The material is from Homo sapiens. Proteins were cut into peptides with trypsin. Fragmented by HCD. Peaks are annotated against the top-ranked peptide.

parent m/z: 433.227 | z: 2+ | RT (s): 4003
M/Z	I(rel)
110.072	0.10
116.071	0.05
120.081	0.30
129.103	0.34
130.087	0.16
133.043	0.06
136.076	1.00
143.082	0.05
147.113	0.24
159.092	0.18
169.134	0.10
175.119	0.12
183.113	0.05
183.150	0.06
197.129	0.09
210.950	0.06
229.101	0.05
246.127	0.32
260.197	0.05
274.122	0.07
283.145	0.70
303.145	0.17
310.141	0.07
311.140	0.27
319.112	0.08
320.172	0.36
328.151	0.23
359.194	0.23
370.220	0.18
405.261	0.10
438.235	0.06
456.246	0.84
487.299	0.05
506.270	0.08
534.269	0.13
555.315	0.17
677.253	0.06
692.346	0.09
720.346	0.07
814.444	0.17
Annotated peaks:
ion	m/z
imm Y	136.076
y4	456.246
a2	283.145
y1-H2O	129.103
imm F	120.081
b2	311.140
y1	147.113
y3	359.194
y5	555.315
y1-NH3	130.087
VP-CO internal	169.134
VP internal	197.129
PPD internal	310.141
y4-H2O	438.235
Best candidate: YFVPPDK (confidence 0.95)
Elemental formula: C43H60N8O11; Matched intensity: 61%; Backbone bonds with an ion: 4 of 6